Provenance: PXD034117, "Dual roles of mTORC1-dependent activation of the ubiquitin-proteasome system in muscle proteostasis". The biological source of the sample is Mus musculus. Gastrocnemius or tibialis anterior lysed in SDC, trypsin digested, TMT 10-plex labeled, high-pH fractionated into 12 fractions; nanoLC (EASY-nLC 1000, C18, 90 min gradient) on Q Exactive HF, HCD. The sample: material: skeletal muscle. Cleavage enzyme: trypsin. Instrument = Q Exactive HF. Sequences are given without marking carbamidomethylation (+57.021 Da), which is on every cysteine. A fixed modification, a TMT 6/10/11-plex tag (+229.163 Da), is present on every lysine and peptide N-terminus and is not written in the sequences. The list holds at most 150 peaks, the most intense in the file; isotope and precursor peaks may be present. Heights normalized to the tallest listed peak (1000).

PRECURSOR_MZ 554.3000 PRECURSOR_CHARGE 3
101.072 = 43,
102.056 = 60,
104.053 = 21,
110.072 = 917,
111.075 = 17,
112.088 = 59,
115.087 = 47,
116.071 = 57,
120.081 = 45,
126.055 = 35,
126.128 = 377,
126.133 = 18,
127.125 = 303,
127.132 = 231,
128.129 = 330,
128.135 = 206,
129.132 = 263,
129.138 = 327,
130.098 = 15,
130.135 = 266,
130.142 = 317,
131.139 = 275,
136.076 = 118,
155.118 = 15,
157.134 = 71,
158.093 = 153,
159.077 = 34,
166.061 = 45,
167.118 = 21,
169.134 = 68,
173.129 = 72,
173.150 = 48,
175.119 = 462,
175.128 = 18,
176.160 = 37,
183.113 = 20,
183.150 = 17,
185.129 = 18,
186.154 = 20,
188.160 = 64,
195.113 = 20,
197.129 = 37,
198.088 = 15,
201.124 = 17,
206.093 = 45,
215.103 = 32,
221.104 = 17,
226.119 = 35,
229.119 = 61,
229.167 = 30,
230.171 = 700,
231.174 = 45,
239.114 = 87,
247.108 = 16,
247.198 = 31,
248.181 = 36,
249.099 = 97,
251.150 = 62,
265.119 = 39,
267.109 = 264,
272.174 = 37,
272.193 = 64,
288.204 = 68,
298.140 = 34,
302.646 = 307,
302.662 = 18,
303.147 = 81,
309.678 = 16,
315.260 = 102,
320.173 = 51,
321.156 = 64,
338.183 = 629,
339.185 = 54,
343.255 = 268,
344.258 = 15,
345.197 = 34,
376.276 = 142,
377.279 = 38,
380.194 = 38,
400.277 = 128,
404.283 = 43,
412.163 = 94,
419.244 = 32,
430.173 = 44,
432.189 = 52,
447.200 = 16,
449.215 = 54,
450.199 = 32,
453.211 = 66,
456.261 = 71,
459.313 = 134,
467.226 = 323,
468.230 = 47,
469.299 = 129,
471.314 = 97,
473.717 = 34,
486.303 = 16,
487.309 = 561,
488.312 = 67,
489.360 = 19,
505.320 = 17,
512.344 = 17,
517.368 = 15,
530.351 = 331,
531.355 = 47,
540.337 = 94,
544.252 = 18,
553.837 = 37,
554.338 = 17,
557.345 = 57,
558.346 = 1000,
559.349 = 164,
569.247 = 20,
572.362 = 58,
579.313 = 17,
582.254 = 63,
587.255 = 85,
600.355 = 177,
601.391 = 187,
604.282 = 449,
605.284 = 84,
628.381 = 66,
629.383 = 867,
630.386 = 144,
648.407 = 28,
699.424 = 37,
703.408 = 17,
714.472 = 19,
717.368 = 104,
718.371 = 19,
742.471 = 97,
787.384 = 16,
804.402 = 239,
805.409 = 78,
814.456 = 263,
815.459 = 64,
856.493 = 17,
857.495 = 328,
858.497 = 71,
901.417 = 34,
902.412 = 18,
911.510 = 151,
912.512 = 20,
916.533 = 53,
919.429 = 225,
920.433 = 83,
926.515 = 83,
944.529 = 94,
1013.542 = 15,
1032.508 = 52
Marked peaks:
175.12 y1 +R
338.18 y2 +Y
467.23 y3 +E
604.28 y4 +H
302.65 y4²⁺
717.37 y5 +I
804.40 y6 +S
919.43 y7 +D
1032.51 y8 +L
343.26 b1 +L
400.28 b2 +G
487.31 b3 +S
558.35 b4 +A
629.38 b5 +A
742.47 b6 +L
857.50 b7 +D
944.53 b8 +S
158.09 y1-NH3
320.17 y2-H2O
321.16 y2-NH3
449.22 y3-H2O
450.20 y3-NH3
587.26 y4-NH3
901.42 y7-H2O
469.30 b3-H2O
540.34 b4-H2O
926.52 b8-H2O
315.26 a1
459.31 a3
530.35 a4
601.39 a5
714.47 a6
916.53 a8
157.13 int(AL-CO)
159.08 int(SA)
173.13 int(SI-CO)
183.11 int(SI-H2O)
185.13 int(AL)
201.12 int(SI)
229.12 int(LD)
239.11 int(HE-CO)
249.10 int(HE-H2O)
251.15 int(IH)
267.11 int(HE)
380.19 int(IHE)
412.16 int(HEY-H2O)
430.17 int(HEY)
453.21 int(DSIH)
102.06 immonium E
110.07 immonium H
112.09 immonium R-NH3
136.08 immonium Y
230.17 tag ion
126.13 reporter ion
126.13 reporter ion
127.13 reporter ion
127.13 reporter ion
128.13 reporter ion
128.14 reporter ion
129.13 reporter ion
129.14 reporter ion
130.14 reporter ion
130.14 reporter ion
131.14 reporter ion
111.08 immonium H iso1
231.17 tag ion iso1
303.15 y4²⁺ iso1
339.19 y2 iso1
344.26 b1 iso1
468.23 y3 iso1
488.31 b3 iso1
531.36 a4 iso1
559.35 b4 iso1
605.28 y4 iso1
630.39 b5 iso1
718.37 y5 iso1
805.41 y6 iso1
858.50 b7 iso1
920.43 y7 iso1
Interpretation: LGSAALDSIHEYR
Reliability: almost certain, 99%
Precursor mass error: -0.1 ppm; Intensity explained: 83%; Organism: Mus musculus; Measured neutral mass: 1659.878 Da; Order not shown by the fragments: none